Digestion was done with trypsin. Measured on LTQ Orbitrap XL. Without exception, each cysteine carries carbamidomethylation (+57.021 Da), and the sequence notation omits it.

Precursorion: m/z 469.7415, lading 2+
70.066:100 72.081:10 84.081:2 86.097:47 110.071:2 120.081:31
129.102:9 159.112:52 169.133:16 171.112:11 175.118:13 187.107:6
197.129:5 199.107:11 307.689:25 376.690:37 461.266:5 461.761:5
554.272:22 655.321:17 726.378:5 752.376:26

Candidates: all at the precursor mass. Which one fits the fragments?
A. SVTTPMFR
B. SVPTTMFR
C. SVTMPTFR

Option B. Matched fragment ions of the b and y series: 4 for A, 6 for B and 4 for C.

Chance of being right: 0.99
Ion assignments: 175.118: y1; 554.272: y4; 655.321: y5; 752.376: y6; 376.690: y6^2; 187.107: b2; 159.112: a2; 169.133: int VP-CO; 171.112: int PT-CO; 197.129: int VP; 199.107: int PT; 70.066: imm(P); 72.081: imm(V); 120.081: imm(F)